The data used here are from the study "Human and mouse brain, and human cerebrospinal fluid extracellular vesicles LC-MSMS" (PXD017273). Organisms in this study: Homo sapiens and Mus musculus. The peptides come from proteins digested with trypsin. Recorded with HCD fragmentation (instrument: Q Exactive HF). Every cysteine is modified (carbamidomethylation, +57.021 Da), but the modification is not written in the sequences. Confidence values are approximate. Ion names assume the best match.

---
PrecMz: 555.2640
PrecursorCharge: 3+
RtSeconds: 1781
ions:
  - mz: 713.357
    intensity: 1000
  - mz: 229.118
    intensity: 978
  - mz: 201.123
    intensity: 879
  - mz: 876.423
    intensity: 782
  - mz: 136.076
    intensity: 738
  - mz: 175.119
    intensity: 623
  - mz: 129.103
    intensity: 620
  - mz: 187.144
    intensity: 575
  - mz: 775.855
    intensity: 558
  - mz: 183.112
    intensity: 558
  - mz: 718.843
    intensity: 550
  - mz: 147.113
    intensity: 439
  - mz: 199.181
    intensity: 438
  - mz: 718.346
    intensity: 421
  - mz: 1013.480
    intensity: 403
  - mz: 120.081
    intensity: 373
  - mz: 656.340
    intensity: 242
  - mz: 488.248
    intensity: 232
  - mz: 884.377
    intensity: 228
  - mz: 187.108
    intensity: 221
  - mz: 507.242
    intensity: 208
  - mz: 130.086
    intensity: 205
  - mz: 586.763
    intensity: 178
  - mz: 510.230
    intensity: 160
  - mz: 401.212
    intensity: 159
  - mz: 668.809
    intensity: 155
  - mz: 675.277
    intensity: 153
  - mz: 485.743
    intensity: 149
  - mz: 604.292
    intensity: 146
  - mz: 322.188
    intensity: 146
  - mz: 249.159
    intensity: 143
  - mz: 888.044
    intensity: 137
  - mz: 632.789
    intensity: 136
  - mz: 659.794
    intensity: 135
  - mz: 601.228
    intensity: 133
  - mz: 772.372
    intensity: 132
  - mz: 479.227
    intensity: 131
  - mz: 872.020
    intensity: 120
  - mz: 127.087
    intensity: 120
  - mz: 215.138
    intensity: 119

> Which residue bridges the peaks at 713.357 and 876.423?
It works out to 163.066, which fits tyrosine (Y) (residue mass 163.063).

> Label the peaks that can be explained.
136.076 is Imm-Y; 175.119 is y1; 201.123 is a2; 229.118 is b2; 401.212 is y3; 479.227 is y13+++; 488.248 is y4; 507.242 is y9++; 604.292 is y11++; 656.340 is y6; 659.794 is y12-H2O++; 668.809 is y12++; 713.357 is y7; 718.346 is y13++; 718.843 is y13++ isotope; 775.855 is y14++; 876.423 is y8; 1013.480 is y9

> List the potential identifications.
IDVEGHHYGPASPQ(+0.98)R
How sure: 0.98